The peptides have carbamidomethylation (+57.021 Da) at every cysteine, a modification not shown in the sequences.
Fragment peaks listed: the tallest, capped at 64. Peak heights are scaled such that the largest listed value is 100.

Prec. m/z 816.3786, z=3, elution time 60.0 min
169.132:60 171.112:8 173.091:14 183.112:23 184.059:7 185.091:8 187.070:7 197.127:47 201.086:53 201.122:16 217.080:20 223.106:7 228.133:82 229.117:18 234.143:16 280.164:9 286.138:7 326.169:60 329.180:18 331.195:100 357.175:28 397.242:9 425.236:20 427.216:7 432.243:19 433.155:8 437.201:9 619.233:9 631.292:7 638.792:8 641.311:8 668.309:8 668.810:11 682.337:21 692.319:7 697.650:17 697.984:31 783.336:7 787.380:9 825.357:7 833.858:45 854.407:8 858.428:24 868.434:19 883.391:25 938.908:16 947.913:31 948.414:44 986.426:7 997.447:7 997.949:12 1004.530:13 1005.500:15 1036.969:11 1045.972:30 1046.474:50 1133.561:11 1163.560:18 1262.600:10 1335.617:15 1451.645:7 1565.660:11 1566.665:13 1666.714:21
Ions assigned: 228.133 (b3), 234.143 (y2), 286.138 (int(TPS)), 326.169 (int(EPV)), 329.180 (a4), 331.195 (y3), 357.175 (b4), 425.236 (int(PVEV)), 432.243 (y4), 437.201 (int(SVSY)), 641.311 (int(PVEVTD)), 668.309 (y13^2+), 668.810 (y13^2+ isotope), 682.337 (b7), 868.434 (y8), 938.908 (y18-17^2+), 1005.500 (y9), 1036.969 (y20-17^2+), 1163.560 (y11), 1335.617 (y13)
Top candidate: GVAEPVEVTDNGDGTHSVSYTPSK picked at isotope +1
ID confidence: 90%
Other candidates: none
Modified residues: none | Chemical formula: C103H160N28O41 | Calculated monoisotopic mass: 2445.1296 Da | Residues whose order the peaks leave open: G1-A3, P5-E7, V8-N11, G12-D13, G14-T15, S17-Y20, S23-K24

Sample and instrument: The material is from Sparus aurata. The sample: material: skin mucus; treatment: hypoxia. Protein cleavage by trypsin. Analysis was carried out on Q Exactive.